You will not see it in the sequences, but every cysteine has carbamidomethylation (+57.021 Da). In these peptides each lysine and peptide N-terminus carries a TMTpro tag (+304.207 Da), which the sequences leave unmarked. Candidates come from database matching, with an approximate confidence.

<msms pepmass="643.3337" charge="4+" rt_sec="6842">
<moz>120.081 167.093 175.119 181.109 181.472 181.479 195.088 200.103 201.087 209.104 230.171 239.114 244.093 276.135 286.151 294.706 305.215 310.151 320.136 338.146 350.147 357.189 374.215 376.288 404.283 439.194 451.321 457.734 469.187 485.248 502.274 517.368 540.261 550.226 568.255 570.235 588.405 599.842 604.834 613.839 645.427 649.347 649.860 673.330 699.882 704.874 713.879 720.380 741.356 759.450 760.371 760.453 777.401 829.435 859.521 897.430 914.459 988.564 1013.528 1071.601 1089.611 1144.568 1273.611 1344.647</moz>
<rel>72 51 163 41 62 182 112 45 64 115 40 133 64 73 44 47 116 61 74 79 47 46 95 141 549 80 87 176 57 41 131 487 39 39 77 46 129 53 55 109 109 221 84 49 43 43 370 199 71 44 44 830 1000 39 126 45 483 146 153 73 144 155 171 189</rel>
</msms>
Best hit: VLAGDVETHAEMVHGAFQAQR
Confidence: 99%
Other candidates: none close
Molecular formula: C105[13C]7H177N31[15N]2O34S | Precursor error: +1.0 ppm | Explained intensity: 89% | Protein: Adenylyl cyclase-associated protein 2 (Cap2, Q9CYT6) | Measured neutral mass: 2569.306 Da | Order not fixed by the main ion series: A19-Q20
Interpreted peaks: 120.081 imm. F, 167.093 int. HG-CO, 175.119 y1, 181.109 int. HA-CO, 195.088 int. HG, 200.103 int. QA, 201.087 int. AE, 209.104 int. HA, 239.114 int. TH, 244.093 int. AGD, 276.135 int. FQ, 286.151 y2-NH3, 305.215 cleaved tag, 310.151 int. THA, 320.136 int. HAE-H2O, 338.146 int. HAE, 357.189 y3-NH3, 374.215 y3, 376.288 a1, 404.283 b1, 439.194 int. ETHA, 457.734 y8 2+, 469.187 int. HAEM, 485.248 y4-NH3, 502.274 y4, 517.368 b2, 588.405 b3, 604.834 b9-H2O 2+, 613.839 b9 2+, 645.427 b4, 649.347 y5, 704.874 b11-H2O 2+, 713.879 b11 2+, 720.380 y6, 741.356 y13 2+, 760.371 y7-NH3, 760.453 b5, 777.401 y7, 859.521 b6, 897.430 y8-NH3, 914.459 y8, 988.564 b7, 1013.528 y9, 1071.601 b8-H2O, 1089.611 b8, 1144.568 y10, 1273.611 y11, 1344.647 y12

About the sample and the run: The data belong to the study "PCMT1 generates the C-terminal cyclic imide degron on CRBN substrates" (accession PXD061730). Species listed for the study: Homo sapiens and Mus musculus. Conditions of this sample: run type: fraction series; material: hippocampus; tmt channels: wild type and Crbn knockout mice (4 each); fraction: 10. For digestion, trypsin was used. MS2 spectra: HCD, acquired on Orbitrap Eclipse.